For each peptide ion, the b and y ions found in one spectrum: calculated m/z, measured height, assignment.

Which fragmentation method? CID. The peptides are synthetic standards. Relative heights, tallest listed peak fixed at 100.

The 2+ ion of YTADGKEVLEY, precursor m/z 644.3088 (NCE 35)
182.081 2 y1
265.118 17 b2
311.124 11 y2
318.653 7 b6^2
336.155 1 b3
424.208 10 y3
451.182 12 b4
489.251 9 b9^2
508.204 3 b5
512.253 2 y9^2
523.276 2 y4
553.772 100 b10^2
562.777 2 y10^2
652.319 1 y5
765.341 5 b7
780.414 2 y6
837.435 13 y7
864.410 28 b8
952.462 11 y8
977.494 61 b9
1023.499 39 y9
1106.536 41 b10
1124.547 3 y10

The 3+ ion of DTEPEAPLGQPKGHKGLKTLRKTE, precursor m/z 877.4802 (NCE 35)
643.257 4 b6
684.410 4 y12^2
747.436 4 y6
748.457 1 y13^2
793.402 5 b15^2
796.983 19 y14^2
853.394 3 b8
889.523 9 y16^2
946.065 4 y17^2
988.615 3 y8
994.592 100 y18^2
1030.110 28 y19^2
1038.474 1 b10
1045.636 5 y9
1094.632 8 y20^2
1135.527 1 b11
1143.158 68 y21^2
1207.679 3 y22^2

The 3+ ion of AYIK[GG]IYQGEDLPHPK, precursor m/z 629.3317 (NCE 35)
235.108 12 b2
244.166 5 y2
295.668 1 b4^2
348.192 5 b3
353.698 1 y6^2
446.730 6 y8^2
478.277 14 y4
497.771 3 b7^2
510.759 5 y9^2
526.282 1 b8^2
590.330 10 b4
591.361 27 y5
592.291 21 y10^2
648.317 14 b10^2
703.414 10 b5
704.859 6 b11^2
706.388 11 y6
753.385 1 b12^2
769.902 39 y12^2
821.915 14 b13^2
826.444 100 y13^2
835.431 2 y7
866.477 4 b6
870.441 2 b14^2
892.452 15 y8
907.975 2 y14^2
994.536 2 b7
1020.511 1 y9
1183.574 1 y10
1295.627 1 b10
1296.658 1 y11

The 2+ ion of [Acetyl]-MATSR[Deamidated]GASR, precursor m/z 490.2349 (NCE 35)
175.119 10 y1
245.095 17 b2
262.151 42 y2
317.667 5 y6^2
333.188 10 y3
346.143 35 b3
359.663 4 b7^2
368.191 23 y7^2
390.210 72 y4
403.709 100 y8^2
433.175 30 b4
547.295 24 y5
590.260 17 b5
634.327 37 y6
647.282 11 b6
718.319 43 b7
735.374 25 y7
805.351 8 b8
806.411 16 y8

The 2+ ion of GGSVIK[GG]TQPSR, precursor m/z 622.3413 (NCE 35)
175.119 1 y1
262.151 4 y2
301.151 11 b4
359.204 100 y3
379.214 1 b7^2
414.235 15 b5
415.728 5 y6^2
472.270 38 y7^2
487.262 40 y4
491.769 2 b9^2
521.804 26 y8^2
535.285 2 b10^2
565.320 49 y9^2
588.310 93 y5
593.831 9 y10^2
656.373 47 b6
757.420 22 b7
830.448 68 y6
885.479 67 b8
943.532 40 y7
982.532 5 b9
1042.600 1 y8
1069.564 5 b10